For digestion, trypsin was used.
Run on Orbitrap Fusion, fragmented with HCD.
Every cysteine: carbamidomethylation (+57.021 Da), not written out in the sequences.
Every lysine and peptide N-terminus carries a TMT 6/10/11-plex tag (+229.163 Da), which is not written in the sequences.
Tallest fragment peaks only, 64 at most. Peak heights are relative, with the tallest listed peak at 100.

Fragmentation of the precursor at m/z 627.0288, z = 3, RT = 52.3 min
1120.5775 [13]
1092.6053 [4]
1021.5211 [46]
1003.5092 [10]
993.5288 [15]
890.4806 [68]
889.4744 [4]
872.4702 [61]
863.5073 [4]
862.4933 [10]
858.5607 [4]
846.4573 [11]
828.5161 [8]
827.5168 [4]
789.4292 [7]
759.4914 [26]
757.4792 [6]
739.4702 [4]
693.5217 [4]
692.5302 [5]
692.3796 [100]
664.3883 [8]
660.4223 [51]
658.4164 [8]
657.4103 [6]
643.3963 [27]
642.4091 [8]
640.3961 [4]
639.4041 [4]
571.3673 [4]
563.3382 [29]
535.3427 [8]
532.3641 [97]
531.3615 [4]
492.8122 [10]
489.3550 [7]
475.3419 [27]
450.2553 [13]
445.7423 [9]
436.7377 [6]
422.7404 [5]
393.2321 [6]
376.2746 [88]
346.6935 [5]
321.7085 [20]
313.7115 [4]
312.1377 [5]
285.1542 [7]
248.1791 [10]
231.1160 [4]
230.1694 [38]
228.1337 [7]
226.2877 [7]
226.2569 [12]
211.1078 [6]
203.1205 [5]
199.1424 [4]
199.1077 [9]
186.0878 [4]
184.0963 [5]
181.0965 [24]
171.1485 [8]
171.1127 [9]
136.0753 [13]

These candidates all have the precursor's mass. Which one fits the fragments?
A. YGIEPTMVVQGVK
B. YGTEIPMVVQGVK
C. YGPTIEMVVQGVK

Candidate A.

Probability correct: 0.99
Matched peaks:
- 376.2746: y(1)
- 475.3419: y(2)
- 532.3641: y(3)
- 660.4223: y(4)
- 759.4914: y(5)
- 858.5607: y(6)
- 393.2321: b(1)
- 450.2553: b(2)
- 563.3382: b(3)
- 692.3796: b(4)
- 789.4292: b(5)
- 890.4806: b(6)
- 1021.5211: b(7)
- 1120.5775: b(8)
- 642.4091: y(4)-H2O
- 643.3963: y(4)-NH3
- 872.4702: b(6)-H2O
- 1003.5092: b(7)-H2O
- 535.3427: a(3)
- 664.3883: a(4)
- 993.5288: a(7)
- 171.1127: GI internal
- 171.1485: VV-CO internal
- 181.0965: PT-H2O internal
- 186.0878: QG internal
- 199.1077: PT internal
- 199.1424: VV internal
- 203.1205: MV-CO internal
- 228.1337: VQ internal
- 231.1160: MV internal
- 285.1542: VQG internal
- 136.0753: Y immonium
- 230.1694: intact tag